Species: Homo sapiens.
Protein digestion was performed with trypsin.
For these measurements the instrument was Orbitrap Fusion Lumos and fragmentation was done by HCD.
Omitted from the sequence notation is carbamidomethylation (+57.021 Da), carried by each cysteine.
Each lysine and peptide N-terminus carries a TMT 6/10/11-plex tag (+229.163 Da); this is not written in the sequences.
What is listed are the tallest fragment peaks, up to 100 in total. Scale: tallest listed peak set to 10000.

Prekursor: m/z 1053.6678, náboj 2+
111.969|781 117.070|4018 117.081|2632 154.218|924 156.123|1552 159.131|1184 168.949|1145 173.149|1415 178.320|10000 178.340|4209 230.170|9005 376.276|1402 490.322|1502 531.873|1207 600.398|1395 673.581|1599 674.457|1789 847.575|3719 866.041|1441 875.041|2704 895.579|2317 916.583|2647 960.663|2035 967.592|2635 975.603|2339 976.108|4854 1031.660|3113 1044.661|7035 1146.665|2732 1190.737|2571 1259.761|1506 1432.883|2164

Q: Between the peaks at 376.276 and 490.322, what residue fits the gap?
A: The residue mass of asparagine (N) is 114.043, which matches the gap of 114.046.

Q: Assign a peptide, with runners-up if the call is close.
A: SKIETEIKNK, 99%

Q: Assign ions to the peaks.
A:
m/z 230.170: tag ion
m/z 376.276: y1
m/z 490.322: y2
m/z 674.457: b2
m/z 847.575: y3
m/z 866.041: b9^2
m/z 895.579: y9^2
m/z 916.583: b4
m/z 960.663: y4
m/z 1044.661: p-H2O^2
m/z 1146.665: b6
m/z 1190.737: y6
m/z 1259.761: b7
m/z 1432.883: y8

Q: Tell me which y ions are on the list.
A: y1, y2, y3, y4, y6, y8 and y9.

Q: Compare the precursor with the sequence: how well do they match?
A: Calculated m/z 1053.6688 implies an error of -1.0 ppm.

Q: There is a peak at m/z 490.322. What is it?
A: The peak at m/z 490.322 is y2: the last 2 residues (NK), charge 1+.